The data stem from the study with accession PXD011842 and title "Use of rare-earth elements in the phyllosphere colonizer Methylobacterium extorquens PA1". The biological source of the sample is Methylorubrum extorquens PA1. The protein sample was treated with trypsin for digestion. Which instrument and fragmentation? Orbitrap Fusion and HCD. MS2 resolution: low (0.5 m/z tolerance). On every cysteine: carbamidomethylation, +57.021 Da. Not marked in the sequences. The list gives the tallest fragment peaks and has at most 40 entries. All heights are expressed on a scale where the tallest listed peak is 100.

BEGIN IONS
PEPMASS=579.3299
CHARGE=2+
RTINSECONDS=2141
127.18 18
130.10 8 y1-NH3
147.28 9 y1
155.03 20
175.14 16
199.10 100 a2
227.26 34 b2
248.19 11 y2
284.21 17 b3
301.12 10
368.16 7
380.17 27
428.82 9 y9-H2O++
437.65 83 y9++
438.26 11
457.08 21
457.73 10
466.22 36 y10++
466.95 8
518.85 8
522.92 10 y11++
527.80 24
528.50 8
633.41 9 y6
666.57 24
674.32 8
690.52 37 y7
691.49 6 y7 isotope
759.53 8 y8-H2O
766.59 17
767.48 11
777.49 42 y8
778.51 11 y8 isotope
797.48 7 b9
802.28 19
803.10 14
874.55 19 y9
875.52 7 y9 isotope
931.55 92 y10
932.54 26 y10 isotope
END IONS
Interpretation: LLGPSGSGQLTK - secure, 99%
Formula: C50H88N14O17; Monoisotopic mass: 1156.6452 Da; Matched intensity: 67%; Backbone bonds with an ion: 9 of 11; Neutral mass: 1156.645 Da; Order taken from the database: S7-Q9